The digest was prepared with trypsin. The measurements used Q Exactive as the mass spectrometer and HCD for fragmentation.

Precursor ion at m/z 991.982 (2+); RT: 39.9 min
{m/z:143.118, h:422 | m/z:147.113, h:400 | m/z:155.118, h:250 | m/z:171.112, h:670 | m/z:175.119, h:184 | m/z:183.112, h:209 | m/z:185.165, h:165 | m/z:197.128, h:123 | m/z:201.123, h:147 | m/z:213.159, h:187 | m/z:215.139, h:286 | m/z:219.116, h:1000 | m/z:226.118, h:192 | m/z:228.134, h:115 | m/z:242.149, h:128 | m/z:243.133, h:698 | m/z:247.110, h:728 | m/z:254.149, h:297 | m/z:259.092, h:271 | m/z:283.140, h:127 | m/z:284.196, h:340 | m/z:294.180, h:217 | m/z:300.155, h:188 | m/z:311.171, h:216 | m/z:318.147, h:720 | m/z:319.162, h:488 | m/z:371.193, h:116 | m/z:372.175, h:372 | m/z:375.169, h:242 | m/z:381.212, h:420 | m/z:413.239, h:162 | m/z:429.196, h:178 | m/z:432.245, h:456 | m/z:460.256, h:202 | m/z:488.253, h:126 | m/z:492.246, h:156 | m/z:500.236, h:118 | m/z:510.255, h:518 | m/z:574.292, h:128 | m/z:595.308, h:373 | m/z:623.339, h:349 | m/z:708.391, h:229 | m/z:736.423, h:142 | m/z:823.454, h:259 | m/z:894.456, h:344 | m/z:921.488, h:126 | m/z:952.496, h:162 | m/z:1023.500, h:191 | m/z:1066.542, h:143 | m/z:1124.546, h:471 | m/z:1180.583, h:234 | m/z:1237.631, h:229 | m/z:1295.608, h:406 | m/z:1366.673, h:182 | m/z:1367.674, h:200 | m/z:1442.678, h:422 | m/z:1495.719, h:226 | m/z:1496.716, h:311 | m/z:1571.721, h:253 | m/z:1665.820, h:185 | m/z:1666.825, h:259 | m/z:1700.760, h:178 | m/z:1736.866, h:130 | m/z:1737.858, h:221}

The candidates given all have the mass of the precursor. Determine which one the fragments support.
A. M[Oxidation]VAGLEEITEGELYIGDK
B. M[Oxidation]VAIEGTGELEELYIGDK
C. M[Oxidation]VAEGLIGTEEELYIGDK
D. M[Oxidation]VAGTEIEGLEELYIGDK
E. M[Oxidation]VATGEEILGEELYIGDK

A
Matched ions (b and y): 17 for A, 10 for B, 10 for C, 10 for D and 10 for E.

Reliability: very strong
Peak identities:
y1+: 147.113
b2-CH4SO+: 183.112
a2+: 219.116
internal-VAG: 228.134
internal-AGL: 242.149
b2+: 247.110
b3-CH4SO+: 254.149
internal-GLE: 300.155
b4-CH4SO+: 311.171
b3+: 318.147
y3+: 319.162
internal-AGLE: 371.193
internal-LEE: 372.175
b4+: 375.169
internal-GLEE: 429.196
y4+: 432.245
a5+: 460.256
b5+: 488.253
y5+: 595.308
y6+: 708.391
y8+: 894.456
y9+: 1023.500
y10+: 1124.546
y11+: 1237.631
y12+: 1366.673
y12+ M+1: 1367.674
y13+: 1495.719
y13+ M+1: 1496.716
y15+: 1665.820
y15+ M+1: 1666.825
y16+: 1736.866
y16+ M+1: 1737.858